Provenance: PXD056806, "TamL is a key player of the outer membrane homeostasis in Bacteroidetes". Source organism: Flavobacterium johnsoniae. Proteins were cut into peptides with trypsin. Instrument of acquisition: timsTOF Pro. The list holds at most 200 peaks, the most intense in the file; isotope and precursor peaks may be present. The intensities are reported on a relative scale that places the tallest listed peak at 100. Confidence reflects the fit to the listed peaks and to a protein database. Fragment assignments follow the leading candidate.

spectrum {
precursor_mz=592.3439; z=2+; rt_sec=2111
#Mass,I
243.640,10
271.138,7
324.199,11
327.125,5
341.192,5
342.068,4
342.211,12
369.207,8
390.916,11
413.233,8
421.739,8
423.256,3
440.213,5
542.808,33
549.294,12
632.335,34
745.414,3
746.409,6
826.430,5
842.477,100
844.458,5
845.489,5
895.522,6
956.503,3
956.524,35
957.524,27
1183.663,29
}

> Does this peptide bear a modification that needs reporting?
No, none.

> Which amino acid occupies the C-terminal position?
It is arginine (R).

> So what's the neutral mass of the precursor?
Multiplying (m/z − 1.00728) by 2 gives a neutral mass of 1182.673 Da.

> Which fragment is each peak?
632.335: y5+ | 745.414: y6+ | 842.477: y7+ | 421.739: y7++ | 956.524: y8+ | 542.808: y9++ | 342.211: b3+ | 413.233: y7-NH3++ | 324.199: b3-H2O+ | 957.524: y8+ M+1

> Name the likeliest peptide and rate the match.
VKNPLENTLR
Reliability: 0.99

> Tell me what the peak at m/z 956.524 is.
The signal at m/z 956.524 corresponds to y8+, namely the last 8 residues (NPLENTLR), charge 1+.

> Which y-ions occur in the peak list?
y5, y6, y7, y8 and y9.